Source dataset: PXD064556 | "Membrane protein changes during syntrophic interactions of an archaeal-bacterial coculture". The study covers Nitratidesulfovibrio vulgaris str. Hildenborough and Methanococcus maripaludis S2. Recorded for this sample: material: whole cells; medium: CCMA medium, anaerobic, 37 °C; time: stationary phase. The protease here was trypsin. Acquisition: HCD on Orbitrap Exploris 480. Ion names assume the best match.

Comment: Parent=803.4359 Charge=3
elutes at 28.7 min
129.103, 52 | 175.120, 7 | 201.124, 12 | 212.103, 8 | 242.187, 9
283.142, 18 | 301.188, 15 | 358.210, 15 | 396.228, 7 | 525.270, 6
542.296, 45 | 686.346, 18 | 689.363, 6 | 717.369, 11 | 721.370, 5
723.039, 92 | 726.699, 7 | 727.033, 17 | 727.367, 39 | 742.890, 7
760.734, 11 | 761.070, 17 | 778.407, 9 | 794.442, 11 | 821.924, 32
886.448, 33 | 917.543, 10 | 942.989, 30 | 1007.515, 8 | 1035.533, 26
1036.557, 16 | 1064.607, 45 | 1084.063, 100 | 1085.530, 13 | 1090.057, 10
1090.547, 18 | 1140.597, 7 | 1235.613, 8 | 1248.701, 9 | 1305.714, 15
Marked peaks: 175.120 [y1 +R], 686.346 [y12^2], 742.890 [y13^2 +L], 778.407 [y14^2 +A], 821.924 [y15^2 +S], 886.448 [y16^2 +E], 942.989 [y17^2 +L], 1035.533 [y19^2 +GQ], 1084.063 [y20^2 +P], 723.039 [y20^3], 1140.597 [y21^2 +L], 760.734 [y21^3], 242.187 [b2 +KL], 283.142 [internal PGQ], 396.228 [internal LPGQ], 525.270 [internal PGQLE], 761.070 [y21^3 M+1]
Match: KLPGQLESALPGMRDEAQQLAR
Confidence: fairly confident
Modifications: none
Elemental formula: C102H174N32O33S
Mass error: +9.0 ppm
Protein match: Glutamine--fructose-6-phosphate aminotransferase [isomerizing] (glmS, Q726F2)
Species: Nitratidesulfovibrio vulgaris